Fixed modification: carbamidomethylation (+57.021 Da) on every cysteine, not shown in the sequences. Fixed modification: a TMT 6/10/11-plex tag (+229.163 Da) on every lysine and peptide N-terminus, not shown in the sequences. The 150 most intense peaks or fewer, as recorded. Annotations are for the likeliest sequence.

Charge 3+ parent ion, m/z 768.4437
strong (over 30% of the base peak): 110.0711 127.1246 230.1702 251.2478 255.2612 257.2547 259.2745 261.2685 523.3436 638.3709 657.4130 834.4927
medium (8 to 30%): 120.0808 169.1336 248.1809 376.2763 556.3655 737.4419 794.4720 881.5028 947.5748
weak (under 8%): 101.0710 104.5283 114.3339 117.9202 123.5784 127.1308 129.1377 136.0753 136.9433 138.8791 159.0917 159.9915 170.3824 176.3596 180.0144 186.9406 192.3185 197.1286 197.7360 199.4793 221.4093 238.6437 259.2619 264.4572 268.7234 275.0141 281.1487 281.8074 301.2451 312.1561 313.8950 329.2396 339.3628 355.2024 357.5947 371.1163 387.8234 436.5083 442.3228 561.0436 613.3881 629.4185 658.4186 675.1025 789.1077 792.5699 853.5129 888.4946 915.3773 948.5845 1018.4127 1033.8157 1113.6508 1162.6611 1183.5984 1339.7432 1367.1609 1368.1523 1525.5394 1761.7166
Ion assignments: 101.0710 -> Imm-Q | 110.0711 -> Imm-H | 120.0808 -> Imm-F | 127.1246 -> reporter ion | 127.1308 -> reporter ion | 129.1377 -> reporter ion | 169.1336 -> internal PV-CO | 197.1286 -> internal PV | 230.1702 -> whole tag | 301.2451 -> a_1 | 312.1561 -> internal PVD | 329.2396 -> b_1 | 376.2763 -> y_1 | 442.3228 -> b_2 | 523.3436 -> y_2 | 556.3655 -> b_3 | 629.4185 -> a_4 | 638.3709 -> y_3 | 657.4130 -> b_4 | 658.4186 -> b_4 isotope | 737.4419 -> y_4 | 794.4720 -> b_5 | 834.4927 -> y_5 | 853.5129 -> a_6 | 881.5028 -> b_6 | 947.5748 -> y_6 | 948.5845 -> y_6 isotope | 1162.6611 -> y_8
First choice: VLNTHSLFSQLPVDFK
P(correct): 0.99
Chemical formula: C102[13C]8H173N23[15N]2O28; Monoisotopic mass: 2302.3091 Da; Mass error: +0.1 ppm; Share of listed intensity explained: 56%; Bonds covered: 13 of 15; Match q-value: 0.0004; Protein match: Sulfotransferase domain-containing protein (MGAL_10B039378, A0A8B6GB56); Taxon: Mytilus galloprovincialis; Precursor neutral mass: 2302.309 Da; Order taken from the database: L7-F8, S9-Q10

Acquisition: Species: Mytilus galloprovincialis. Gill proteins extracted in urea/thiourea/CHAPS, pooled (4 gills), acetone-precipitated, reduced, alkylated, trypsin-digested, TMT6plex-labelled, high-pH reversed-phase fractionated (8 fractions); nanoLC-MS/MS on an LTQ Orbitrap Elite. The sample: run type: fraction series; material: gills; mixed conditions: control, solvent control (acetone) and TDCPP 10 µg/L at 7 and 28 days; extract: high pH reversed-phase peptide fraction; fraction: fraction 8. For digestion, trypsin was used. Acquisition instrument: LTQ Orbitrap Elite.